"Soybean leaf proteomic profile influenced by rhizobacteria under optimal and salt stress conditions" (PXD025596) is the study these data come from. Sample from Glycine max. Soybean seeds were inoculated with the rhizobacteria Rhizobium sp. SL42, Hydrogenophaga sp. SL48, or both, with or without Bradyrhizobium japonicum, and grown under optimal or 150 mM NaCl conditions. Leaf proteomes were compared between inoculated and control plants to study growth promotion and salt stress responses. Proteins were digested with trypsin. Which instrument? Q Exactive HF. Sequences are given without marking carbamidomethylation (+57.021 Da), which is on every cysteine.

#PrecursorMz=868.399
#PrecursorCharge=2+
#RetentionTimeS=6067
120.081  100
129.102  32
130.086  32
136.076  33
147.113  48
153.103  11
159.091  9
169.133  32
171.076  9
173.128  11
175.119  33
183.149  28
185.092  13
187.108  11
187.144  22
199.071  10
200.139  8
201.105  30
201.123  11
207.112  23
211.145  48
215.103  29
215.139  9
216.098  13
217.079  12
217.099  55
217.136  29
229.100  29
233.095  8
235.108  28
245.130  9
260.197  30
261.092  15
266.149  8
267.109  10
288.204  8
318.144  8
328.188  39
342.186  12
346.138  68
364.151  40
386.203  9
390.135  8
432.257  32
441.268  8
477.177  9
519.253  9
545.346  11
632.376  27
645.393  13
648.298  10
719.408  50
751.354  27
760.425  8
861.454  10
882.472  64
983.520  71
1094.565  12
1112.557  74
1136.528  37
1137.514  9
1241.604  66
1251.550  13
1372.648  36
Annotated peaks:
175.119 y1
288.204 y2
432.257 y4
545.346 y5
632.376 y6
719.408 y7
882.472 y8
983.520 y9
1112.557 y10
1241.604 y11
1372.648 y12
751.354 y13 2+
235.108 b2
364.151 b3
1094.565 y10-H2O
217.099 b2-H2O
346.138 b3-H2O
477.177 b4-H2O
207.112 a2
173.128 internal-SL-CO
201.123 internal-SL
233.095 internal-EM-CO
261.092 internal-EM
390.135 internal-EME
120.081 immonium F
136.076 immonium Y
Ranked matches: {"FSEMEETYSSLGSLR": "near certain, 99%"}
Elemental formula: C74H114N18O28S | Share of listed intensity explained: 57% | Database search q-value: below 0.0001